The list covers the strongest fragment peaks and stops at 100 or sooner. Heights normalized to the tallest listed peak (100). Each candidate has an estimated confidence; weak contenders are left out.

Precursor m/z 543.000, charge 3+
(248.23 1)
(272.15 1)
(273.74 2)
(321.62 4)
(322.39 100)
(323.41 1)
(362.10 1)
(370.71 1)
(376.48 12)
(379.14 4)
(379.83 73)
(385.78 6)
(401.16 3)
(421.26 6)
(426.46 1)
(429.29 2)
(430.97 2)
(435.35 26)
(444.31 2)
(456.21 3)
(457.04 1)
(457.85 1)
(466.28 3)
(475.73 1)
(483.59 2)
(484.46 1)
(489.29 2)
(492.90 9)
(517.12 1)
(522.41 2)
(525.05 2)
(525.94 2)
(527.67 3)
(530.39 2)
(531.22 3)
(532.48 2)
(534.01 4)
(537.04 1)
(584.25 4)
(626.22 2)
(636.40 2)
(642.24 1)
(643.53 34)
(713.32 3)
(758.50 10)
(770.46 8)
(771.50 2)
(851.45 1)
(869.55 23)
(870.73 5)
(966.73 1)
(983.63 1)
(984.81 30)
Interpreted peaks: y1 +K(tmt) (376.48), y3 +PK(ac) (643.53), y3²⁺ (322.39), y4 +D (758.50), y4²⁺ (379.83), b2 +(tmt)-IL (456.21), b3 +Q (584.25), b4 +E (713.32), b5 +G (770.46), b6 +V (869.55), b6²⁺ (435.35), b7 +D (984.81), b7²⁺ (492.90), b8-H2O²⁺ (532.48), b2+i (457.04), b5+i (771.50), b6+i (870.73)
Call: (tmt)-ILQEGVDPK(ac)K(tmt)
Confidence in the match: almost certain, 99%
Mods: a TMT 6/10/11-plex tag on the N-terminus, acetylation on K9 and a TMT 6/10/11-plex tag on K10 | Molecular formula: C68[13C]8H129N15[15N]2O21 | Monoisotopic mass: 1625.9758 Da | Share of listed intensity explained: 82% | Protein match: Trifunctional enzyme subunit alpha, mitochondrial (HADHA, P40939) | Residues: 561-570 | Protein's organism: Homo sapiens

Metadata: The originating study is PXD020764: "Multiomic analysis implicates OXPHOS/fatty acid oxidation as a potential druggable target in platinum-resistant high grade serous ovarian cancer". Sample organism: Homo sapiens. The sample: material: cells; health: high grade serous ovarian cancer; extract: acetyl-lysine peptide enrichment (acetylome); multiplexed conditions: cell line pairs (platinum-sensitive and resistant), carboplatin 8 h, 24 h or vehicle, plus bridge channel. Digestion: trypsin. Acquisition: CID on Orbitrap Fusion. MS2 resolution: low (0.5 m/z tolerance).